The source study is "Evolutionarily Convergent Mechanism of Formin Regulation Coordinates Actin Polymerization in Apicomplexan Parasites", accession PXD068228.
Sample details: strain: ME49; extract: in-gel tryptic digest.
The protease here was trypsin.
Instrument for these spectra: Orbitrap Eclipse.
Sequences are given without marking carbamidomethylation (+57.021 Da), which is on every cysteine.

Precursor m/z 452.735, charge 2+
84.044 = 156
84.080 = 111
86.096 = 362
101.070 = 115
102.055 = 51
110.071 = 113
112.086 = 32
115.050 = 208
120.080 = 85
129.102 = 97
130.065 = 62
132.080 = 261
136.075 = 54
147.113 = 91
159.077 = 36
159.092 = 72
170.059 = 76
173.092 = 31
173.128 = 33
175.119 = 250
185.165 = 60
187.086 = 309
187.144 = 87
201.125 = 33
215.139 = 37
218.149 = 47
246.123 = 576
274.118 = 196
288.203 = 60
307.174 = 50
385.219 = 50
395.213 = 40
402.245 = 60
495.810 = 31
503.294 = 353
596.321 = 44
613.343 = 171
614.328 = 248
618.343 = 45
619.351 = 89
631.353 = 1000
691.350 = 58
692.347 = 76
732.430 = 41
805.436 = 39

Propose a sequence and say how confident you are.
  SWQTNLR - 99%

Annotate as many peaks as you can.
631.35,y5
246.12,a2
86.10,L/I immonium
503.29,y4
175.12,y1
614.33,y5-NH3
274.12,b2
613.34,y5-H2O
84.04,Q-NH3 immonium
101.07,Q immonium
159.09,W immonium
288.20,y2
402.25,y3
385.22,y3-NH3
307.17,y5-H2O^2
112.09,R-NH3 immonium

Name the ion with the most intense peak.
The signal at m/z 631.353 is annotated y5: the last 5 residues (QTNLR), charge 1+.

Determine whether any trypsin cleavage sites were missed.
No.

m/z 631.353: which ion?
Assignment for m/z 631.353: y5, i.e. the last 5 residues (QTNLR), charge 1+.

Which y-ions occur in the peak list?
y1, y2, y3, y4 and y5.